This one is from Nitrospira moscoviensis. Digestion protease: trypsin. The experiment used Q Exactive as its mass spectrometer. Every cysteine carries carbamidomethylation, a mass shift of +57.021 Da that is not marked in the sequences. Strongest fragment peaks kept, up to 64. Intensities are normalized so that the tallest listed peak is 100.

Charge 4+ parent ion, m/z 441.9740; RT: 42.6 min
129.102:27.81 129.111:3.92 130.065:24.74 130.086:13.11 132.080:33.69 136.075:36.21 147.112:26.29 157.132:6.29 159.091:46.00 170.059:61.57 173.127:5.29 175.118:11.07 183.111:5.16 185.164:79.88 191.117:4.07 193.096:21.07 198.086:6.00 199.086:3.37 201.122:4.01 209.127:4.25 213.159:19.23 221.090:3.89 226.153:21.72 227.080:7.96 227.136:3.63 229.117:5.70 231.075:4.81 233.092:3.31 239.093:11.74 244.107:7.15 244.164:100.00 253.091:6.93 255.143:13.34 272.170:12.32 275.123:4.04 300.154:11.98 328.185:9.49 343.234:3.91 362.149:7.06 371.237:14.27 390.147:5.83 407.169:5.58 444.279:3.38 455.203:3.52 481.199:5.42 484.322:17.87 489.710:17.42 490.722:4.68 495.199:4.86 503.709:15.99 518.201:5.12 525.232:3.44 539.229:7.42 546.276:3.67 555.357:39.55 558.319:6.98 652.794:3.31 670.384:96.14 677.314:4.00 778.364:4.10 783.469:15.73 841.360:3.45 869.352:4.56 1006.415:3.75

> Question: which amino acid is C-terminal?
Lysine (K).

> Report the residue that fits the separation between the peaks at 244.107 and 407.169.
Gap 163.062: tyrosine (Y), residue mass 163.063.

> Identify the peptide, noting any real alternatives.
WGYQVDHHAINTVPK (confident, 99%)

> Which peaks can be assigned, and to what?
244.164 -> y2; 159.091 -> W immonium; 136.075 -> Y immonium; 129.102 -> y1-H2O; 147.112 -> y1; 226.153 -> y2-H2O; 503.709 -> b8-NH3^2; 130.086 -> y1-NH3; 539.229 -> b9-NH3^2; 244.107 -> b2; 558.319 -> y5; 390.147 -> DHH internal; 407.169 -> b3; 518.201 -> b4-NH3; 869.352 -> b7-NH3; 343.234 -> y3; 1006.415 -> b8-NH3; 227.136 -> y2-NH3; 444.279 -> y4; 652.794 -> b11-NH3^2
Probable second peptide in the scan: VLDAIVPR, 2+, precursor 441.77. Ions: 175.118 -> y1; 213.159 -> b2; 272.170 -> y2; 328.185 -> b3; 371.237 -> y3; 484.322 -> y4; 555.357 -> y5; 670.384 -> y6; 783.469 -> y7